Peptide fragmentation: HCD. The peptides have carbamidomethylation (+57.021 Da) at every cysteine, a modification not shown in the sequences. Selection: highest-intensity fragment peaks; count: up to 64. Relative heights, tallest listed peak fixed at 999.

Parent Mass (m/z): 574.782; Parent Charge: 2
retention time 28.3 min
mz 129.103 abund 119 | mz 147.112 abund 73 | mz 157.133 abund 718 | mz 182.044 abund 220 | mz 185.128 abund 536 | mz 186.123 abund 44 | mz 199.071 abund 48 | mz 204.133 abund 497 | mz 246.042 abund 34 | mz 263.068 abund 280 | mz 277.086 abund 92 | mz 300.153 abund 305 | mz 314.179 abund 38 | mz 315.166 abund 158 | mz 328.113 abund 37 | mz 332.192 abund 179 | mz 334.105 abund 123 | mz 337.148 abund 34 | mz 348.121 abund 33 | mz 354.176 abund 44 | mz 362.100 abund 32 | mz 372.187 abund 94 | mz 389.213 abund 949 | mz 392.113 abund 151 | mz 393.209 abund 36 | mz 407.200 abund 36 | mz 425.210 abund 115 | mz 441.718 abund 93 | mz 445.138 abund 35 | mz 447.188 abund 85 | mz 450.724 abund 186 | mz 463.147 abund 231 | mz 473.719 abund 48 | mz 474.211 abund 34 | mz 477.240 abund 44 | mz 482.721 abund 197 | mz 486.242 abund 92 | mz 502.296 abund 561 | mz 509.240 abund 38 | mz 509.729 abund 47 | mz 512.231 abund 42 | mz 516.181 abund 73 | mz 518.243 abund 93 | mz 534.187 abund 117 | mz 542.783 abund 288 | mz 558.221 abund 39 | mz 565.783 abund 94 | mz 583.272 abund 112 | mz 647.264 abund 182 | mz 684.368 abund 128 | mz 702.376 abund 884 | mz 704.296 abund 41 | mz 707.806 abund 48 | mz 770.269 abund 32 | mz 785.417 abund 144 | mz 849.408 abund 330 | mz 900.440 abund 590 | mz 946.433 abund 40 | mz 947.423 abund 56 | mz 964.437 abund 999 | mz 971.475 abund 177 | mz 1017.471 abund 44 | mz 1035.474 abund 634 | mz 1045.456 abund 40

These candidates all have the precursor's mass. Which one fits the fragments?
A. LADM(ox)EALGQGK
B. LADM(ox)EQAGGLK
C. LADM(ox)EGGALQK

Candidate A: LADM(ox)EALGQGK.

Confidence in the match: very high, 99%
Peak identities:
* 129.103 = y1-H2O
* 147.112 = y1
* 157.133 = a2
* 185.128 = b2
* 186.123 = y2-H2O
* 204.133 = y2
* 263.068 = int DM(ox)
* 277.086 = int M(ox)E
* 300.153 = b3
* 314.179 = y3-H2O
* 315.166 = y3-NH3
* 332.192 = y3
* 334.105 = int ADM(ox)
* 348.121 = int M(ox)EA
* 372.187 = y4-NH3
* 389.213 = y4
* 392.113 = int DM(ox)E
* 393.209 = y8-CH4SO²⁺
* 425.210 = y8²⁺
* 447.188 = b4
* 450.724 = y9-CH4SO²⁺
* 463.147 = int ADM(ox)E
* 473.719 = y9-H2O²⁺
* 474.211 = y9-NH3²⁺
* 482.721 = y9²⁺
* 486.242 = y10-CH4SO²⁺
* 502.296 = y5
* 509.240 = y10-H2O²⁺
* 509.729 = y10-NH3²⁺
* 512.231 = b5-CH4SO
* 518.243 = y10²⁺
* 542.783 = precursor-CH4SO²⁺
* 558.221 = b5-H2O
* 583.272 = b6-CH4SO
* 647.264 = b6
* 684.368 = y7-H2O
* 702.376 = y7
* 785.417 = y8-CH4SO
* 849.408 = y8
* 900.440 = y9-CH4SO
* 946.433 = y9-H2O
* 964.437 = y9
* 971.475 = y10-CH4SO
* 1017.471 = y10-H2O
* 1035.474 = y10